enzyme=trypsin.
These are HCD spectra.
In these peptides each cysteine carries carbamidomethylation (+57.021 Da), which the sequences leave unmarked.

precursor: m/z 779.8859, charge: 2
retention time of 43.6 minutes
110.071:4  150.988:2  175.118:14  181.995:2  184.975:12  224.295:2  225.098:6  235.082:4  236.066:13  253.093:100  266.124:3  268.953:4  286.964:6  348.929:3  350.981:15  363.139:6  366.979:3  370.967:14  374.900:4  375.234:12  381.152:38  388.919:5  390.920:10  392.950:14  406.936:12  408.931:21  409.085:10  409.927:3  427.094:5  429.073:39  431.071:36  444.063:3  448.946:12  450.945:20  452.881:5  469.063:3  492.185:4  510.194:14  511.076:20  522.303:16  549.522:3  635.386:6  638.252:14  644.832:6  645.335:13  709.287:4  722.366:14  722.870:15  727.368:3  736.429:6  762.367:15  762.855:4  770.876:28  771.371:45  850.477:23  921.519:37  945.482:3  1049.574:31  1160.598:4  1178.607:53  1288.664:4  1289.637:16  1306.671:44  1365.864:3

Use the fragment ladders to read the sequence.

A precursor at m/z 779.8859 with charge 2+ means a neutral mass of 1557.757 Da.

We read the y series from the C-terminus, starting from water plus a proton (19.018):
y1 175.118: +156.100 = R
y3 375.234: +200.116 = a gap that may be L/I + S, or T + V (this step gives no order)
y4 522.303: +147.069 = F
y5 635.386: +113.083 = L/I
y6 736.429: +101.043 = T
y7 850.477: +114.048 = N
y8 921.519: +71.042 = A
y9 1049.574: +128.055 = Q
y10 1178.607: +129.033 = E
y11 1306.671: +128.064 = Q
Step from the final y ion to the whole peptide (MH+): 252.09 = a gap that may be D + H (this step gives no order)

From a start of one proton (1.007), the b ions read from the N-terminal end:
b2 253.093: +252.086 = a gap that may be D + H (this step gives no order)
b3 381.152: +128.059 = Q
b4 510.194: +129.042 = E
b5 638.252: +128.058 = Q
b6 709.287: +71.035 = A

Putting the steps together: (252.086 Da)QEQANTLF(200.116 Da)R. This is not a full sequence. I and L are not distinguished.

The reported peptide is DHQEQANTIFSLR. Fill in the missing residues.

Gap 252.086 -> DH (252.086)
Gap 200.116 -> SL (200.116)
The whole peptide comes to 1557.754 Da, against 1557.757 measured.

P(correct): 0.99
Fragment ions: 175.118 y1; 375.234 y3; 522.303 y4; 635.386 y5; 736.429 y6; 850.477 y7; 921.519 y8; 1049.574 y9; 1178.607 y10; 1306.671 y11; 722.366 y12²⁺; 253.093 b2; 381.152 b3; 510.194 b4; 638.252 b5; 709.287 b6; 1160.598 y10-H2O; 1288.664 y11-H2O; 1289.637 y11-NH3; 644.832 y11-H2O²⁺; 235.082 b2-H2O; 363.139 b3-H2O; 492.185 b4-H2O; 225.098 a2; 770.876 precursor-H2O²⁺; 771.371 precursor-NH3²⁺; 266.124 internal-HQ; 110.071 H immonium; 722.870 y12²⁺ iso1